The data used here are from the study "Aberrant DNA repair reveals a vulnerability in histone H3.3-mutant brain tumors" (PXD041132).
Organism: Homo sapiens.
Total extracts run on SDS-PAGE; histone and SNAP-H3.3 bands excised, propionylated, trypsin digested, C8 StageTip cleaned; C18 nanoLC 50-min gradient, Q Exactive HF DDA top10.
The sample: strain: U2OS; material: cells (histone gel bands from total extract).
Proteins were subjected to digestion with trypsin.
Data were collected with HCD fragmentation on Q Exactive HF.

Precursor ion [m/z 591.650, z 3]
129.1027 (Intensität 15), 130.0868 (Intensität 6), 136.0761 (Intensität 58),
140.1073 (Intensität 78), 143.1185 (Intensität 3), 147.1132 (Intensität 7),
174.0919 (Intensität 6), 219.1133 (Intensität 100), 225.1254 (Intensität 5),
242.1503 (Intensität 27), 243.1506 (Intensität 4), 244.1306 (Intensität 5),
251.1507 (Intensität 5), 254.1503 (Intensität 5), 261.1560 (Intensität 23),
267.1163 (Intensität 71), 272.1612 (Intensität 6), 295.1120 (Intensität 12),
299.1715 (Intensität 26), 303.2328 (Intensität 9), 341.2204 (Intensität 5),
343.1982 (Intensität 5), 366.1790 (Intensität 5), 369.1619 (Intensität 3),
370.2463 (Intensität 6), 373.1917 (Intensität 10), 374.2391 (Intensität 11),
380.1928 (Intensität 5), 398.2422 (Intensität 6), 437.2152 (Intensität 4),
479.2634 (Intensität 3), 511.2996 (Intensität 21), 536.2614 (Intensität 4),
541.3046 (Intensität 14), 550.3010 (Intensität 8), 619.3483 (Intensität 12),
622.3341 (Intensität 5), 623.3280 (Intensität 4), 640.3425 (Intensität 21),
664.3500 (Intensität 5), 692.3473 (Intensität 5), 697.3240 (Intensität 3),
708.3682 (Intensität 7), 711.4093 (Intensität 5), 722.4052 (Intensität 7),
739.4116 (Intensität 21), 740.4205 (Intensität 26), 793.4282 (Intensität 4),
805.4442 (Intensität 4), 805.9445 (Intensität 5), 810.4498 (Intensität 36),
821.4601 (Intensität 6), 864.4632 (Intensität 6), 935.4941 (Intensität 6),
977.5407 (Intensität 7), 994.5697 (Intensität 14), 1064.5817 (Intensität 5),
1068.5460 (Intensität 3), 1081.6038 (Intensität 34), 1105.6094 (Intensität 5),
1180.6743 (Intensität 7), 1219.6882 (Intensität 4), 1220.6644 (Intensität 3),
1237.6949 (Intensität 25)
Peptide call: YMGK[Propionyl]GVSK[Propionyl]AVEHINK [90%]
Chemical formula: C79H129N21O23S
Monoisotopic mass: 1771.9291 Da
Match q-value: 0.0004
Fragment matches:
147.1132,y1
261.1560,y2
374.2391,y3
511.2996,y4
640.3425,y5
739.4116,y6
810.4498,y7
994.5697,y8
1081.6038,y9
541.3046,y9^2+
1180.6743,y10
1237.6949,y11
619.3483,y11^2+
711.4093,y12^2+
805.4442,y14^2+
295.1120,b2
692.3473,b6
129.1027,y1-H2O
130.0868,y1-NH3
244.1306,y2-NH3
622.3341,y5-H2O
793.4282,y7-NH3
977.5407,y8-NH3
1064.5817,y9-NH3
1219.6882,y11-H2O
1220.6644,y11-NH3
267.1163,a2
664.3500,a6
242.1503,int. GK[Propionyl]
251.1507,int. HI
254.1503,int. SK[Propionyl]-H2O
272.1612,int. SK[Propionyl]
299.1715,int. GK[Propionyl]G
341.2204,int. K[Propionyl]GV
343.1982,int. SK[Propionyl]A
366.1790,int. VEH
373.1917,int. MGK[Propionyl]
380.1928,int. EHI
398.2422,int. GK[Propionyl]GV
437.2152,int. AVEH
479.2634,int. VEHI
136.0761,Y immonium
805.9445,y14^2+ M+1